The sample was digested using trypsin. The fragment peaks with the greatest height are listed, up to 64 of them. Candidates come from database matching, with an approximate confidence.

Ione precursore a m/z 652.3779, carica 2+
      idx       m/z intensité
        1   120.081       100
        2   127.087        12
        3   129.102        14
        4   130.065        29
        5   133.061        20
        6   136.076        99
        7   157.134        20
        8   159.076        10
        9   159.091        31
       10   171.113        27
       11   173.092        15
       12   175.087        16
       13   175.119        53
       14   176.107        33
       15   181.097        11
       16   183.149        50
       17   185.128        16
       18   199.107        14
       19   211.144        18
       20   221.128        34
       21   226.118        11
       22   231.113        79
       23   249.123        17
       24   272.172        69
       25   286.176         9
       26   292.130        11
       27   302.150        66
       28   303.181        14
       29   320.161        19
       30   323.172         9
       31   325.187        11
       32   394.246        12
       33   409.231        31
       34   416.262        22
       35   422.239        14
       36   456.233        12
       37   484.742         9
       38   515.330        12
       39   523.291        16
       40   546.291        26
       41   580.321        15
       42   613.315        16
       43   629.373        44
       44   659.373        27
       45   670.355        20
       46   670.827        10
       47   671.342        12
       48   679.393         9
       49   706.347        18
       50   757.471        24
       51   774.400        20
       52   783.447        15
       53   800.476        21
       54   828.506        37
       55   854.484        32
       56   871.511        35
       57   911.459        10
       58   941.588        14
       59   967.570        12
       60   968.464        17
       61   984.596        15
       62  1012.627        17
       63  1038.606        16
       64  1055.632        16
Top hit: FTALAK[+43.0058]NVLQR
Conf.: 90%
Precursor mass error: +0.3 ppm
Intensity explained: 40%
Bonds covered: 9 of 10
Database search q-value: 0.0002
Observed mass: 1302.741 Da
Order not fixed by the main ion series: F1-T2
Assigned peaks: y1+ +R = 175.119; y2+ +Q = 303.181; y3+ +L = 416.262; y4+ +V = 515.330; y5+ +N = 629.373; y6+ +K[+43.0058] = 800.476; y7+ +A = 871.511; y8+ +L = 984.596; y9+ +A = 1055.632; b2+ +FT = 249.123; b3+ +A = 320.161; y6-NH3+ = 783.447; y7-NH3+ = 854.484; y8-NH3+ = 967.570; y9-NH3+ = 1038.606; b2-H2O+ = 231.113; b3-H2O+ = 302.150; a2+ = 221.128; internal TAL = 286.176; imm. F = 120.081